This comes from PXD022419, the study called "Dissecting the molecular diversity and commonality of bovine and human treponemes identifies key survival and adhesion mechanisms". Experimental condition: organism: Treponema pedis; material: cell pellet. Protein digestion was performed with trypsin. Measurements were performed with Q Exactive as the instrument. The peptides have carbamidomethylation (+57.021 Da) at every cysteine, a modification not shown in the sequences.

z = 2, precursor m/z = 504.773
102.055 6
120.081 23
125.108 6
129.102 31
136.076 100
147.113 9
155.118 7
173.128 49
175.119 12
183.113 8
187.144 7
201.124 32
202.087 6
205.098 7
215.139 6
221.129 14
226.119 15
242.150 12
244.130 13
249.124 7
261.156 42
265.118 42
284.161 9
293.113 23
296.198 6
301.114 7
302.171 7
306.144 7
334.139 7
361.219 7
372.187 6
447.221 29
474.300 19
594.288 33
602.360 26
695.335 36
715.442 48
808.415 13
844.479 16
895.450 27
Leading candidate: LSLTFGENK
Probability: 99%
Formula: C45H73N11O15; Monoisotopic mass: 1007.5288 Da; Intensity explained: 57%; Bond coverage: 7 of 8; Protein match: 5'-nucleotidase (TPE_0395, S6A2R0); Position in protein: 332-340; Order taken from the database: G6-E7
What each peak is: 102.055 = immonium E; 120.081 = immonium F; 129.102 = y1-18; 147.113 = y1; 173.128 = a2; 183.113 = b2-18; 187.144 = int(LT-28); 201.124 = b2; 205.098 = int(FG); 215.139 = int(LT); 221.129 = int(TF-28); 244.130 = y2-17; 249.124 = int(TF); 261.156 = y2; 284.161 = int(SLT-18); 296.198 = b3-18; 301.114 = int(GEN); 302.171 = int(SLT); 306.144 = int(TFG); 334.139 = int(FGE); 372.187 = y3-18; 447.221 = y4; 594.288 = y5; 695.335 = y6; 808.415 = y7; 895.450 = y8